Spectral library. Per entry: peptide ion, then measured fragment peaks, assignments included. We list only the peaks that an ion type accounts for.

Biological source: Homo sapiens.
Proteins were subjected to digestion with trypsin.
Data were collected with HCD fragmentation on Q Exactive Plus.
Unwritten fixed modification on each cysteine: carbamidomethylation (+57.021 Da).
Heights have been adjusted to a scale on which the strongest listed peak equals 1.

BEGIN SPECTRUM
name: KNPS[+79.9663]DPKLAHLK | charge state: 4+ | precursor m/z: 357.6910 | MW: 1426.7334
       m/z  abundance        Ion
--------------------------------
    129.10       1.00     y1-H2O
    269.51       0.46      y7 3+
    110.07       0.39 H immonium
    130.09       0.33     y1-NH3
    147.11       0.31         y1
    322.19       0.25     b3-H2O
    226.12       0.23     b2-NH3
    251.15       0.12 internal HL
    468.29       0.11         y4
    581.38       0.11         y5
    223.16       0.09 internal HL-CO
    260.20       0.08         y2
    355.24       0.08      y6 2+
    397.25       0.06         y3
    450.28       0.06     y4-H2O
END SPECTRUM
Confidence in the match: 99%

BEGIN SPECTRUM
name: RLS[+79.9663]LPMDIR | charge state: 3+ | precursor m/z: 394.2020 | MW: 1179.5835
       m/z  abundance        Ion
--------------------------------
    288.20       1.00         y2
    452.30       0.96   b4-H3PO4
    270.19       0.33         b2
    339.21       0.32   b3-H3PO4
    175.12       0.29         y1
    403.23       0.16         y3
    316.16       0.15      y5 2+
    534.27       0.13         y4
END SPECTRUM
Confidence in the match: 99%